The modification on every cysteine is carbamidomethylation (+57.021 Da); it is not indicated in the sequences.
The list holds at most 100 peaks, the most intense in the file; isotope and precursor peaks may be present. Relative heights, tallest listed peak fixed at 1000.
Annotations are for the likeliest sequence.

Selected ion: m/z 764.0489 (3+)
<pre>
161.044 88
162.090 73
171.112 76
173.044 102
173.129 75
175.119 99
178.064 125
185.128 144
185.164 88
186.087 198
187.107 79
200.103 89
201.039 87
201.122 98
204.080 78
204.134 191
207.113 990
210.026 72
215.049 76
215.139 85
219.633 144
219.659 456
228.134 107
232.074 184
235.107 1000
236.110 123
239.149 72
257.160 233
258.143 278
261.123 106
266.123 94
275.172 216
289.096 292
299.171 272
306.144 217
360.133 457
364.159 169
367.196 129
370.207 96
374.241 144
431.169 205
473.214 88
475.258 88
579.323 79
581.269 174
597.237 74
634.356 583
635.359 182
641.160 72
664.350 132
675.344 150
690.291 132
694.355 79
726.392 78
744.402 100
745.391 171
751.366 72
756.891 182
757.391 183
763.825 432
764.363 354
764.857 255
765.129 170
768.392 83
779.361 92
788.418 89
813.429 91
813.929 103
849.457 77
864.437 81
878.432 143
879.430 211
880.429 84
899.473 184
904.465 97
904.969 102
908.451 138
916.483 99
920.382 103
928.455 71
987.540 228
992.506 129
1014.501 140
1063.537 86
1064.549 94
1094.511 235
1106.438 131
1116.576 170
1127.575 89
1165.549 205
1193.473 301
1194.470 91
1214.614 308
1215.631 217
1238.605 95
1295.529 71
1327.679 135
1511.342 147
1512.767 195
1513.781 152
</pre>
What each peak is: a2 207.11; b2 235.11; b2 iso1 236.11; y2-H2O 257.16; y2-NH3 258.14; y2 275.17; internal IGQ 299.17; b3 306.14; internal ACQ 360.13; internal QAIG 370.21; y3 374.24; internal AACQ 431.17; internal CQAI 473.21; y5 634.36; y5 iso1 635.36; y11^2+ 664.35; y6-NH3 745.39; y13^2+ 756.89; y13^2+ iso1 757.39; y14^2+ 813.43; y14^2+ iso1 813.93; y7 899.47; y16-NH3^2+ 904.47; y16-NH3^2+ iso1 904.97; y8 1014.50; y9 1127.58; y10 1214.61; y11 1327.68; y13 1512.77; y13 iso1 1513.78
Call: YAACQAIGQISLDHQPYVQK
Chance of being right: 99%
Also possible: none found
Theoretical neutral mass: 2289.1212 Da
Precursor error: +1.6 ppm
Intensity explained: 44%
Source protein: Karyopherin beta (PF3D7_0524000, Q8I3M5)
Location: 449-468
Taxon: Plasmodium falciparum
Observed mass: 2289.125 Da
Order not shown by the fragments: Y1-A2, C4-A6, G8-Q9, H14-Q15, P16-Y17, Q19-K20

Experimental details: The sample material stems from Plasmodium falciparum 3D7. The protein sample was treated with trypsin for digestion. Note that the data were acquired on Q Exactive HF with HCD fragmentation.